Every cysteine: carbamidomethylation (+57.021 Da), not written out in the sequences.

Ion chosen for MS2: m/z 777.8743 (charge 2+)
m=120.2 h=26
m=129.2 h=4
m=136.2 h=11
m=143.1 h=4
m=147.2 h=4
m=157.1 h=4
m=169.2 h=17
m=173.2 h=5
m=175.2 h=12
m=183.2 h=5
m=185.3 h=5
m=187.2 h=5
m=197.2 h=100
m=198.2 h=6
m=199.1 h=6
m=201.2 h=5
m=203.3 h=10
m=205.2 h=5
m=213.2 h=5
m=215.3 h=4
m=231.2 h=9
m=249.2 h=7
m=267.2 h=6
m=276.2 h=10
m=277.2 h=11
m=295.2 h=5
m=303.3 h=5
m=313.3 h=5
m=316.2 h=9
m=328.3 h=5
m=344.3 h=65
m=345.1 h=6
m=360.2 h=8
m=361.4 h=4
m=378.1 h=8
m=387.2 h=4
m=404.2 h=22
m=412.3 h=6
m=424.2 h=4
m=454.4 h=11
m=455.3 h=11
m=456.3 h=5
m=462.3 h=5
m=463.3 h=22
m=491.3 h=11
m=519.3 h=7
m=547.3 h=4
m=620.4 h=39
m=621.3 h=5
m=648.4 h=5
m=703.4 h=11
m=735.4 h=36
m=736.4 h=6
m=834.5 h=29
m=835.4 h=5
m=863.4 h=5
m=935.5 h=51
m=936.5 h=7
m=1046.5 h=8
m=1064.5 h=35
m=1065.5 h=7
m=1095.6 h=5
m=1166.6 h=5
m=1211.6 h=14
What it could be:
#1 EITFEPNQTAYNK	90%
Theoretical neutral mass: 1553.7362 Da | Precursor error: -1.4 ppm | Backbone bonds with an ion: 5 of 12
Explained peaks:
m=120.2 h=26 immonium F
m=129.2 h=4 y1-H2O
m=136.2 h=11 immonium Y
m=143.1 h=4 ?
m=147.2 h=4 y1
m=157.1 h=4 ?
m=169.2 h=17 ?
m=173.2 h=5 ?
m=175.2 h=12 ?
m=183.2 h=5 ?
m=185.3 h=5 ?
m=187.2 h=5 ?
m=197.2 h=100 ?
m=198.2 h=6 ?
m=199.1 h=6 ?
m=201.2 h=5 ?
m=203.3 h=10 ?
m=205.2 h=5 ?
m=213.2 h=5 ?
m=215.3 h=4 a2
m=231.2 h=9 ?
m=249.2 h=7 ?
m=267.2 h=6 ?
m=276.2 h=10 ?
m=277.2 h=11 ?
m=295.2 h=5 ?
m=303.3 h=5 ?
m=313.3 h=5 ?
m=316.2 h=9 a3
m=328.3 h=5 ?
m=344.3 h=65 b3
m=345.1 h=6 ?
m=360.2 h=8 ?
m=361.4 h=4 ?
m=378.1 h=8 ?
m=387.2 h=4 ?
m=404.2 h=22 ?
m=412.3 h=6 ?
m=424.2 h=4 y3
m=454.4 h=11 ?
m=455.3 h=11 ?
m=456.3 h=5 ?
m=462.3 h=5 ?
m=463.3 h=22 a4
m=491.3 h=11 b4
m=519.3 h=7 ?
m=547.3 h=4 ?
m=620.4 h=39 b5
m=621.3 h=5 b5 isotope
m=648.4 h=5 ?
m=703.4 h=11 ?
m=735.4 h=36 ?
m=736.4 h=6 ?
m=834.5 h=29 ?
m=835.4 h=5 ?
m=863.4 h=5 ?
m=935.5 h=51 y8
m=936.5 h=7 y8 isotope
m=1046.5 h=8 y9-H2O
m=1064.5 h=35 y9
m=1065.5 h=7 y9 isotope
m=1095.6 h=5 ?
m=1166.6 h=5 ?
m=1211.6 h=14 y10

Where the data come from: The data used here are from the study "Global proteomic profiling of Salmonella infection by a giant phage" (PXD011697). The material is from Salmonella phage SPN3US. Conditions of this sample: material: cells; medium: M9CA medium with glucose. Proteins were subjected to digestion with trypsin. The mass spectrometer used for acquisition was Orbitrap Fusion Lumos. Fragment tolerance: 0.5 m/z.